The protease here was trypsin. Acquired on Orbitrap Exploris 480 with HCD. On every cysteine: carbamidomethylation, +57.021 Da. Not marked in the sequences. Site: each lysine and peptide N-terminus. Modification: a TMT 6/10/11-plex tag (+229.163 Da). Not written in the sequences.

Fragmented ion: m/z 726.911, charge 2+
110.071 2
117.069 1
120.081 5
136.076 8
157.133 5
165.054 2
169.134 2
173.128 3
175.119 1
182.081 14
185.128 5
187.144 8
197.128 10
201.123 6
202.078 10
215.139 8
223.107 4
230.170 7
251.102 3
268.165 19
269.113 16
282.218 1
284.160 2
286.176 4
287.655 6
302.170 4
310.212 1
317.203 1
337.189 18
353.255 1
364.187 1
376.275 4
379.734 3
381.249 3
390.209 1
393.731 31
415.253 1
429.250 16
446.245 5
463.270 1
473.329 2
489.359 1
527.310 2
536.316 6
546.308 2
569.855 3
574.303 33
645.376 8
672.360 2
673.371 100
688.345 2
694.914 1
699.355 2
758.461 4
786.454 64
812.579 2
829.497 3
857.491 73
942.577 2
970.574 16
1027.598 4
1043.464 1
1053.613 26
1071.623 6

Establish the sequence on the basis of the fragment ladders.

The precursor appears at m/z 726.911 with charge 2+; its neutral mass is 1451.807 Da.

b series | from N-terminus | start H+ (1.007):
b1 317.203: +316.196 = S with the terminal +229.16
b2 446.245: +129.042 = E
b3 574.303: +128.058 = Q
b4 673.371: +99.068 = V
b5 786.454: +113.083 = L/I
b6 857.491: +71.037 = A
b7 970.574: +113.083 = L/I
b8 1071.623: +101.049 = T
From the final b ion to the whole peptide (MH+ minus water): 363.18 = a gap that this step does not resolve

Result: SEQVLALT<gap 363.18>, incomplete where a mass is shown. Read L as L or I.

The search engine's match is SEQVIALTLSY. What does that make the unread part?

LSY weighs 363.179, for the gap of 363.18.
Peptide mass: 1451.807 Da (calculated).

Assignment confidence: near certain
Peak identities: Imm-Y 136.08, int IA-CO 157.13, int LS-CO 173.13, y1 182.08, int IA 185.13, int LT-CO 187.14, int LT-H2O 197.13, int LS 201.12, int LT 215.14, cleaved tag 230.17, y2-H2O 251.10, int ALT-H2O 268.17, y2 269.11, int TLS-H2O 284.16, int ALT 286.18, int TLS 302.17, b1 317.20, y3-H2O 364.19, int LTLS 415.25, b2 446.25, a3 546.31, b3 574.30, a4 645.38, b4 673.37, a5 758.46, b5 786.45, a6 829.50, b6 857.49, a7 942.58, b7 970.57, b8-H2O 1053.61, b8 1071.62